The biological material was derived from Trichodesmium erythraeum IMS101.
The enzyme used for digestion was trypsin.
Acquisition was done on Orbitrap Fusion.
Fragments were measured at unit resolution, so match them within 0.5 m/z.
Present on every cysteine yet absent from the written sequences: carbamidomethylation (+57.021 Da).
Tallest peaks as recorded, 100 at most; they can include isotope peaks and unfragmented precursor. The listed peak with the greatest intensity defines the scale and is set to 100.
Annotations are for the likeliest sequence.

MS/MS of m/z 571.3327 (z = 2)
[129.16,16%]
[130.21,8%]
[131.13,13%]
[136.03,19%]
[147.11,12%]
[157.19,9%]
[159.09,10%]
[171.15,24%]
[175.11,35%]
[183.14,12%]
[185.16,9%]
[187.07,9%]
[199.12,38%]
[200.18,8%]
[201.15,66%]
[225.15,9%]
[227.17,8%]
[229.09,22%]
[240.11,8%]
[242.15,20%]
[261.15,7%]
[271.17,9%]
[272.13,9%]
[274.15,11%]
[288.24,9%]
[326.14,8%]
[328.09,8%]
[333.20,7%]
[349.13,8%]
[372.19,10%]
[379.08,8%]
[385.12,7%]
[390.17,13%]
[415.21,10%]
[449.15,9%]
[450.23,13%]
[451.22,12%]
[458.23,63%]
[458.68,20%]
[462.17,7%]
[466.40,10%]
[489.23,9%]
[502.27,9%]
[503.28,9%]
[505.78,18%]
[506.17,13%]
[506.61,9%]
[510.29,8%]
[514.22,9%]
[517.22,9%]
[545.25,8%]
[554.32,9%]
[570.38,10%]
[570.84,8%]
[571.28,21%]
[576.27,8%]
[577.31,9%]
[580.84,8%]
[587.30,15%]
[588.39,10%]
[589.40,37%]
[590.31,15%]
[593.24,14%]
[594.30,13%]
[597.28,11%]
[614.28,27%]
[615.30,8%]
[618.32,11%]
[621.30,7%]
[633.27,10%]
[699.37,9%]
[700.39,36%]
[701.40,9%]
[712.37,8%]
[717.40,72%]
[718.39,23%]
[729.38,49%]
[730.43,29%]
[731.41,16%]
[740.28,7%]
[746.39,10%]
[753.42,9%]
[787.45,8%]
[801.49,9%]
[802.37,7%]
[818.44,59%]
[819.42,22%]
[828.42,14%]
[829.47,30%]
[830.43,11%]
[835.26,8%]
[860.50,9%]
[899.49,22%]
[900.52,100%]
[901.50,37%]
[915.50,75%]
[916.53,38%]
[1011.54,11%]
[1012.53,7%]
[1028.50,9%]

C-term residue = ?
Residue: arginine (R).

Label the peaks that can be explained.
175.11 [y_1 +R] | 274.15 [y_2 +V] | 458.23 [y_4 +AI] | 587.30 [y_5 +E] | 700.39 [y_6 +I] | 829.47 [y_7 +E] | 415.21 [y_7²⁺] | 900.52 [y_8 +A] | 1028.50 [y_9 +Q] | 242.15 [b_2 +IQ] | 1011.54 [y_9-NH3] | 225.15 [b_2-NH3] | 701.40 [y_6 13C] | 830.43 [y_7 13C] | 901.50 [y_8 13C] | 1012.53 [y_9-NH3 13C]

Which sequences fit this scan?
{"IQAEIEAIVR": "near certain"}

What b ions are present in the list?
b2.

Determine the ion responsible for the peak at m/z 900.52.
The m/z 900.52 peak is y_8, meaning the last 8 residues (AEIEAIVR), charge 1+.

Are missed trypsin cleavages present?
Missed cleavages: none.

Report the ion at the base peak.
Assignment for m/z 900.52: y_8, i.e. the last 8 residues (AEIEAIVR), charge 1+.